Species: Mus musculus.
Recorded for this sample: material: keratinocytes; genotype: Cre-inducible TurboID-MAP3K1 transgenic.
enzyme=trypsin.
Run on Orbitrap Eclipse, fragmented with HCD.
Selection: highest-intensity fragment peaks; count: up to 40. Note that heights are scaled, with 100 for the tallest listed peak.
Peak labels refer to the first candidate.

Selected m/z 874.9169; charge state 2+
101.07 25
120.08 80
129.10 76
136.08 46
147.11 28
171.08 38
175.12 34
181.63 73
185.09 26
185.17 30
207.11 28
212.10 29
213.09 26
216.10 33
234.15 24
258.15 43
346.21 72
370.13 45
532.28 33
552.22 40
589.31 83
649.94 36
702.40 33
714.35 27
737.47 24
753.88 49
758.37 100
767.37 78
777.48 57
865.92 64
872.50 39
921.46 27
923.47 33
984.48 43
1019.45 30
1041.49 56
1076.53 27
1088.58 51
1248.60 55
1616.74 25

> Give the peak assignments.
- y1+, 147.11
- y3+, 346.21
- y4+, 532.28
- y5+, 589.31
- y6+, 702.40
- y8+, 872.50
- y10+, 1088.58
- y11+, 1248.60
- y14++, 767.37
- b2+, 216.10
- y1-H2O+, 129.10
- y2-NH3+, 258.15
- y14-H2O++, 758.37
- a1+, 101.07
- precursor-H2O++, 865.92
- int(SP), 185.09

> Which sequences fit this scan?
QSPSTC[+57.0215]SEGLLGWAQK
Match confidence: 99%

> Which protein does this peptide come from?
182 kDa tankyrase-1-binding protein (Tnks1bp1, P58871), residues 712 to 727.

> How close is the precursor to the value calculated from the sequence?
The m/z calculates to 874.9172, so the error is -0.4 ppm.